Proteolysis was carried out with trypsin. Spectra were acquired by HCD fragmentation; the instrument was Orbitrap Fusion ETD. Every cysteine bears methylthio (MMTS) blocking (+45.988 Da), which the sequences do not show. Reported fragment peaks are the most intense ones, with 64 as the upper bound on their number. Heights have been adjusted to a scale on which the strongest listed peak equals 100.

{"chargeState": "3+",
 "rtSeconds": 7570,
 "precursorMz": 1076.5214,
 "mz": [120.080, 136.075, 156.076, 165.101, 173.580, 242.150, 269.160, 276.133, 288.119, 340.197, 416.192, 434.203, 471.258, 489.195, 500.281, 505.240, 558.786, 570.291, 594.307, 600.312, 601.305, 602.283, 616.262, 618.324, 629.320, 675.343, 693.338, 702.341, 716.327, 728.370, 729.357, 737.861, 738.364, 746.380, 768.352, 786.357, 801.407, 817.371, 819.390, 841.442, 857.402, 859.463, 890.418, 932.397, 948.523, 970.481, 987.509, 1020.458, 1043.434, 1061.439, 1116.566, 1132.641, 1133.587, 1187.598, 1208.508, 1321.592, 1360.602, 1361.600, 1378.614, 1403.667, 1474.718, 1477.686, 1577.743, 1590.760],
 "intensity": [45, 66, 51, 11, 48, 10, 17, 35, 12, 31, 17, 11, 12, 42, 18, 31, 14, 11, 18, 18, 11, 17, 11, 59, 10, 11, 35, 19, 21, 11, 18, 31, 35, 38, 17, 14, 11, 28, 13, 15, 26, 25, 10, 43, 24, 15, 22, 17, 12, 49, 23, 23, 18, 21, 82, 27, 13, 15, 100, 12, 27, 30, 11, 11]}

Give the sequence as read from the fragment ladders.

Neutral mass 3226.542 Da (precursor m/z 1076.5214, 3+).

In the y series, reading runs from the C-terminus and begins at water plus a proton (19.018):
y1 156.076: +137.058 = H
y2 269.160: +113.084 = L/I
y3 340.197: +71.037 = A
y4 489.195: +148.998 = C(+45.99)
y5 602.283: +113.088 = L/I
y6 716.327: +114.044 = N
y7 817.371: +101.044 = T
y8 932.397: +115.026 = D
y9 1061.439: +129.042 = E
y10 1208.508: +147.069 = F
y11 1321.592: +113.084 = L/I
y12 1378.614: +57.022 = G
y13 1477.686: +99.072 = V
y14 1590.760: +113.074 = L/I
Whole peptide (MH+) minus the last y ion: 1636.79 = an unread stretch

b-ion ladder, read starting at the N-terminus, from a single proton (1.007):
b2 276.133: +275.126 = a gap that may be F + Q, or K + M(+15.99) (this step gives no order)
b4 434.203: +158.070 = a gap that may be A + S, or G + T (this step gives no order)
b5 505.240: +71.037 = A
b6 618.324: +113.084 = L/I
b7 675.343: +57.019 = G
b8 746.380: +71.037 = A
b9 859.463: +113.083 = L/I
b11 1116.566: +257.103 = a gap that may be A + W, or E + Q (this step gives no order)
b12 1187.598: +71.032 = A
b14 1403.667: +216.069 = a gap that may be D + T, or E + S (this step gives no order)
b15 1474.718: +71.051 = A

Given the precursor mass, the b ion at 1474.718 and the y ion at 1590.760 break bonds that are 163.08 apart: Y

Reading, N- to C-terminus: [275.126 Da][158.070 Da]ALGAL[257.103 Da]A[216.069 Da]AYLVGLFEDTNLCALH (unresolved stretches are given as masses). L = Leu or Ile.

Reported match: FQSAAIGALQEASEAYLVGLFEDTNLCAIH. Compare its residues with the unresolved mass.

FQ accounts for the 275.126 gap (calc. 275.127).
SA accounts for the 158.070 gap (calc. 158.069).
QE accounts for the 257.103 gap (calc. 257.101).
SE accounts for the 216.069 gap (calc. 216.075).
Total: 3226.531 Da calculated, 3226.542 Da from the precursor.

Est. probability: 99%
Fragment ions: imm F at 120.080, imm Y at 136.075, y1 at 156.076, int(LQ) at 242.150, y2 at 269.160, b2 at 276.133, int(EAS) at 288.119, y3 at 340.197, b4-H2O at 416.192, b4 at 434.203, y4 at 489.195, b5 at 505.240, b6-H2O at 600.312, b6-NH3 at 601.305, y5 at 602.283, b6 at 618.324, b7 at 675.343, y6 at 716.327, b8-H2O at 728.370, b8-NH3 at 729.357, b8 at 746.380, y7 at 817.371, b9 at 859.463, y8 at 932.397, y9-H2O at 1043.434, y9 at 1061.439, b11 at 1116.566, b12 at 1187.598, y10 at 1208.508, y11 at 1321.592, y12-H2O at 1360.602, y12-NH3 at 1361.600, y12 at 1378.614, b14 at 1403.667, b15 at 1474.718, y13 at 1477.686, y14 at 1590.760